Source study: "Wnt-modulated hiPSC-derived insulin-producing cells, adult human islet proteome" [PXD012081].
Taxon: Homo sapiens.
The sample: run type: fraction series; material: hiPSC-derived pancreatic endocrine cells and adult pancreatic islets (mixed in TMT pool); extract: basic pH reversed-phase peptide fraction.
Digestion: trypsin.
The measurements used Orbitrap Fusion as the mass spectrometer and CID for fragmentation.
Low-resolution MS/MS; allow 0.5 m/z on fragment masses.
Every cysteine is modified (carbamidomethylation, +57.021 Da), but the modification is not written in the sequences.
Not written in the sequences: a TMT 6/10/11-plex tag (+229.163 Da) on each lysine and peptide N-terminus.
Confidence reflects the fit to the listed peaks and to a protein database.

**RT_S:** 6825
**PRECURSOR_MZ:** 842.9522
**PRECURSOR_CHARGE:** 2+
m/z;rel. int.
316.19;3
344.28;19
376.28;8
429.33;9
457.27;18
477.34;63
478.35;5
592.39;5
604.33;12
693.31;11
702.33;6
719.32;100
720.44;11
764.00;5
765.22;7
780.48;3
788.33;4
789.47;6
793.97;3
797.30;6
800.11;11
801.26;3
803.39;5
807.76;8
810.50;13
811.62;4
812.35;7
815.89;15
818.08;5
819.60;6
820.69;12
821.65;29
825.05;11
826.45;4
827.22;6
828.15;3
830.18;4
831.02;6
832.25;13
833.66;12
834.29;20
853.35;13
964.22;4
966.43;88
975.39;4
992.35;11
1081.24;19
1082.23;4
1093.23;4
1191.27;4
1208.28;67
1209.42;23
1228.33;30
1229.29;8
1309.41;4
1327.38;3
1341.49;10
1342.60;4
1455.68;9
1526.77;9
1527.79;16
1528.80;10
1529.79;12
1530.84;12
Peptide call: NIFDLCTDTK (0.99)
Theoretical neutral mass: 1683.8908 Da
Explained intensity: 67%
Bond coverage: 9 of 9
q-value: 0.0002
Organism: Homo sapiens
Observed mass: 1683.890 Da
Order not fixed by the main ion series: none
Peaks accounted for: a1 = 316.19 | b1 = 344.28 | y1 = 376.28 | a2 = 429.33 | b2 = 457.27 | y2 = 477.34 | y2 13C = 478.35 | y3 = 592.39 | b3 = 604.33 | y4 = 693.31 | b4-17 = 702.33 | b4 = 719.32 | b4 13C = 720.44 | b5 = 832.25 | parent-18(2+) = 833.66 | y5 = 853.35 | y6 = 966.43 | b6-17 = 975.39 | b6 = 992.35 | y7 = 1081.24 | y7 13C = 1082.23 | b8 = 1208.28 | b8 13C = 1209.42 | y8 = 1228.33 | y8 13C = 1229.29 | b9 = 1309.41 | y9 = 1341.49 | y9 13C = 1342.60